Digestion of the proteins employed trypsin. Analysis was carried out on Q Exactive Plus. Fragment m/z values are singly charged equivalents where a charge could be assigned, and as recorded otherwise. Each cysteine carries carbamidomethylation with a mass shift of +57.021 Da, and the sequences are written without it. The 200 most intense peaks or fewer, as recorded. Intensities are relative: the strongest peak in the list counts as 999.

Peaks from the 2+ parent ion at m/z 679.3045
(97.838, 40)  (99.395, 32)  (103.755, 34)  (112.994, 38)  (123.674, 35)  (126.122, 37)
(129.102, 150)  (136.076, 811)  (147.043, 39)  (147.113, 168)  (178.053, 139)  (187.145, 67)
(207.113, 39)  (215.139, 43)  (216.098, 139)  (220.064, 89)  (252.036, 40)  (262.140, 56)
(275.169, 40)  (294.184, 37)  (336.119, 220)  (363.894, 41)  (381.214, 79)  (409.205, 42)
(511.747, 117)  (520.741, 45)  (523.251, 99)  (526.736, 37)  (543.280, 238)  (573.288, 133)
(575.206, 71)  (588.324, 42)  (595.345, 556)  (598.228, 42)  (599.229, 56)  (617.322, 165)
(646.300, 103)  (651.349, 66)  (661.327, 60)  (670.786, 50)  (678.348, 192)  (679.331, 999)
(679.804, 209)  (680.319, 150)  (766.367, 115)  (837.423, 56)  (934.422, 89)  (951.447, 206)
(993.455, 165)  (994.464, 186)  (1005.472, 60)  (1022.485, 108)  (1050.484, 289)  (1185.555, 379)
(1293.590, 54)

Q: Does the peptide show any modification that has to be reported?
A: No modifications to list.

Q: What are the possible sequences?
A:
1. GDYANADKNFDK (confident)

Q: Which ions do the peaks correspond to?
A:
  136.076 immonium Y
  1185.555 y10
  336.119 b3
  951.447 y8
  147.113 y1
  129.102 y1-H2O
  511.747 y9 2+
  766.367 y6
  1022.485 y9
  523.251 y4
  934.422 y8-NH3
  575.206 b6-NH3
  651.349 y5
  1005.472 y9-NH3
  837.423 y7
  262.140 y2
  670.786 prec-NH3 2+
  409.205 y3

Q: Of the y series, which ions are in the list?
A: y1, y2, y3, y4, y5, y6, y7, y8, y9 and y10.

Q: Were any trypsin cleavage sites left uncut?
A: It contains 1, located after K8.

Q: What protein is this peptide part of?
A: Tetratricopeptide repeat protein (BKM63_04500, A0A1J7BXW9), residues 418 to 429; the same sequence is also encoded elsewhere (other genes: 1).

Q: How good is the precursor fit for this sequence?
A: Using the theoretical m/z of 679.3046, one obtains an error of -0.1 ppm.